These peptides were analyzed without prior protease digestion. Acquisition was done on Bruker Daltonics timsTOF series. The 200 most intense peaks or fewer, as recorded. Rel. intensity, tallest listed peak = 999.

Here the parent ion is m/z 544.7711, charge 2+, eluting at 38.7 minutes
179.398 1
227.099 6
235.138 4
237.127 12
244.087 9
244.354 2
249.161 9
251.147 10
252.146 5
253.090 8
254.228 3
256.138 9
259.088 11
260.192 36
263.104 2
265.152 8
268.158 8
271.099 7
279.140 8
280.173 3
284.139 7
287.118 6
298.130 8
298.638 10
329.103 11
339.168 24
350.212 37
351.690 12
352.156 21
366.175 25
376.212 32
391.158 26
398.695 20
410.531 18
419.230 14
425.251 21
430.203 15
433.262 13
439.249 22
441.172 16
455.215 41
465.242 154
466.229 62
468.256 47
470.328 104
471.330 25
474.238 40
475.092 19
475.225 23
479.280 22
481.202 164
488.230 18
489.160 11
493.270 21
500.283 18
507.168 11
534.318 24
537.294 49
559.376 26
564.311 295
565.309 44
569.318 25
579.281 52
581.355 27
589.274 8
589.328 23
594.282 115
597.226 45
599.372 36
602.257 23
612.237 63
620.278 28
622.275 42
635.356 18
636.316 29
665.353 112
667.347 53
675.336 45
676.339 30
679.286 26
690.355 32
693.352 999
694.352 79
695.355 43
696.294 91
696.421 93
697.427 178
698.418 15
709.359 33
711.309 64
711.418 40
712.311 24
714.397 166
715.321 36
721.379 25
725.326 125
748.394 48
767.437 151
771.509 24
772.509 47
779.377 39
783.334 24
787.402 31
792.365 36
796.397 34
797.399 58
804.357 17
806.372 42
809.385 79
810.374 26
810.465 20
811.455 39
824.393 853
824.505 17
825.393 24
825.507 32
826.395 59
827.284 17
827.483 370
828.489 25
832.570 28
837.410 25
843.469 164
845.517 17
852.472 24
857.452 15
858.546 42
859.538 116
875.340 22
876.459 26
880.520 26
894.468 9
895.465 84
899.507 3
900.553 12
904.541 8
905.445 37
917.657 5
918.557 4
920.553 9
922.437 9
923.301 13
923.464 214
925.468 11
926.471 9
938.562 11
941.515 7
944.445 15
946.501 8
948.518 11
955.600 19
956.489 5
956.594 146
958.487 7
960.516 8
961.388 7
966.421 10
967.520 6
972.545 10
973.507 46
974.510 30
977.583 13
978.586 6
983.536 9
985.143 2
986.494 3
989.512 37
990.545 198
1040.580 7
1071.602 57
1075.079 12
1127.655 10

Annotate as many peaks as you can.
693.352 [b6], 824.393 [b7], 564.311 [b5], 923.464 [b8], 481.202 [internal HDVE], 465.242 [b4], 665.353 [a6], 895.465 [a8], 694.352 [b6 iso1], 675.336 [b6-H2O], 565.309 [b5 iso1], 695.355 [b6 iso2], 806.372 [b7-H2O], 905.445 [b8-H2O], 350.212 [b3], 796.397 [a7], 676.339 [b6-H2O iso1], 366.175 [internal LHD], 825.393 [b7 iso1], 352.156 [internal HDV], 265.152 [y2]

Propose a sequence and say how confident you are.
VLHDVEMVF - almost certain, 99%
Apparently also in the isolation window: NEFPEPIKL, charge 2, m/z 543.79; its peaks: 244.087 [b2], 260.192 [y2], 391.158 [b3], 470.328 [y4], 599.372 [y5], 696.421 [y6], 972.545 [y8]